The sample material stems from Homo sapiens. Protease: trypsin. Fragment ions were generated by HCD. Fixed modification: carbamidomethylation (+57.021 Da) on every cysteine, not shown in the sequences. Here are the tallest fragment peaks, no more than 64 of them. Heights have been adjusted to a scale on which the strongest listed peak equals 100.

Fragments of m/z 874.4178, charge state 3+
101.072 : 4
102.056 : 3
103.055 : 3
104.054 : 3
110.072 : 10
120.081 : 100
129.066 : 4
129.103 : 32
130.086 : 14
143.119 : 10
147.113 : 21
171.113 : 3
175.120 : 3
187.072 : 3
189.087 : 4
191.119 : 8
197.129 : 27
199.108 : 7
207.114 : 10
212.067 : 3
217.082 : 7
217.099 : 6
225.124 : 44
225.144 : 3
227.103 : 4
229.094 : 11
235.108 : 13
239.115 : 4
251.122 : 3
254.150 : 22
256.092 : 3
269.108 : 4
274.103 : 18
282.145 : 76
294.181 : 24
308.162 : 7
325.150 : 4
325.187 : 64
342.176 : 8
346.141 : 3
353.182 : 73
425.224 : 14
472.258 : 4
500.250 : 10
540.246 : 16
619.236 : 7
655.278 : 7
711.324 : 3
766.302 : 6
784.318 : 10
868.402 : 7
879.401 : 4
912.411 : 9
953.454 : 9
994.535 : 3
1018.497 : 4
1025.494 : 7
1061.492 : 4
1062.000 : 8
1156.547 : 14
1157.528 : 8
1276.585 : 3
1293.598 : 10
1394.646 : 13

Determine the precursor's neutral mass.
Result 2620.232 Da; calc: (m/z − 1.00728) × 3.

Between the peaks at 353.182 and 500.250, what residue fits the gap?
A residue mass of 147.068, that of phenylalanine (F), matches the observed gap of 147.068.

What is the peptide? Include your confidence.
[Gln->pyro-Glu]-QIGAFSEGINNLTHMLKEDDMFK (firm)

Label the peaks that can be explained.
- 101.072: immonium Q
- 102.056: immonium E
- 104.054: immonium M
- 110.072: immonium H
- 120.081: immonium F
- 129.066: int GA
- 129.103: y1-H2O
- 130.086: y1-NH3
- 143.119: int IG-CO
- 147.113: y1
- 171.113: int IG
- 187.072: int EG
- 189.087: int SE-CO
- 197.129: a2
- 207.114: b2-H2O
- 217.082: int SE
- 217.099: int FS-H2O
- 225.124: b2
- 229.094: int NN
- 235.108: int FS
- 239.115: int TH
- 254.150: a3
- 256.092: int SEG-H2O
- 269.108: int HM
- 274.103: int SEG
- 282.145: b3
- 294.181: y2
- 325.187: a4
- 342.176: int INN
- 353.182: b4
- 425.224: y3
- 472.258: a5
- 500.250: b5
- 540.246: y4
- 655.278: y5
- 766.302: y6-H2O
- 784.318: y6
- 868.402: y14++
- 912.411: y7
- 953.454: y16++
- 1025.494: y8
- 1061.492: y18++
- 1062.000: y18++ iso1
- 1156.547: y9
- 1276.585: y10-NH3
- 1293.598: y10
- 1394.646: y11

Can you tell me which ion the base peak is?
m/z 120.081 is assigned as immonium F, that is, the immonium ion of phenylalanine.